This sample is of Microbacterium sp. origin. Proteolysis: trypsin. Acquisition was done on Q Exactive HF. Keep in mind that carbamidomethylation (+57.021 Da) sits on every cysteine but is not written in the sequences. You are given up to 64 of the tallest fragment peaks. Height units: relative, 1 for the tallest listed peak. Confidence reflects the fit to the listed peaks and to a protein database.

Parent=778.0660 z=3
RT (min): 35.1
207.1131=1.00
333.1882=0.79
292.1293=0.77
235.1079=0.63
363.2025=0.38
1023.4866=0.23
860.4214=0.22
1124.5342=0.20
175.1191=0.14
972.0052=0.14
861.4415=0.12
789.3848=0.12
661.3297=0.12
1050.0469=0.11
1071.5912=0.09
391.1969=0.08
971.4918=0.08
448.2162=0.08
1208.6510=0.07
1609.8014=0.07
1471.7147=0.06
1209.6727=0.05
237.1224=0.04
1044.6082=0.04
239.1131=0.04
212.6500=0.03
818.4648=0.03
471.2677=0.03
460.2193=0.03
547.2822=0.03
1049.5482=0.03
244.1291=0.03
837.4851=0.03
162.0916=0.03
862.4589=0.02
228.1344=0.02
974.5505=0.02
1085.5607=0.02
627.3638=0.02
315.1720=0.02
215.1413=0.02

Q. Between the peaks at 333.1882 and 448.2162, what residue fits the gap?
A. The match is aspartate (D): gap 115.0280, residue mass 115.0269.

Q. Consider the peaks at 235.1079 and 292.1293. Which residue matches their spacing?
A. A difference of 57.0214 is observed; it matches glycine (G), residue mass 57.0215.

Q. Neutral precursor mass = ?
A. Neutral mass = 3 × (m/z − 1.00728) = 2331.176 Da.

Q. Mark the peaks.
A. {"175.1191": "y(1)+", "333.1882": "y(3)+", "448.2162": "y(4)+", "547.2822": "y(5)+", "661.3297": "y(6)+", "789.3848": "y(7)+", "860.4214": "y(8)+", "1023.4866": "y(9)+", "1124.5342": "y(10)+", "1471.7147": "y(13)+", "971.4918": "y(17)++", "1049.5482": "y(19)++", "235.1079": "b(2)+", "292.1293": "b(3)+", "391.1969": "b(4)+", "1071.5912": "b(10)+", "1208.6510": "b(11)+", "1609.8014": "y(14)-H2O+", "460.2193": "b(5)-H2O+", "207.1131": "a(2)+", "363.2025": "a(4)+", "228.1344": "internal VQ", "239.1131": "internal HT", "244.1291": "internal GVS", "471.2677": "internal SVQR"}

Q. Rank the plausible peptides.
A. YAGVSVQRPLHTYAQNVDGTR (0.99)

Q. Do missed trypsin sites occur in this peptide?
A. No.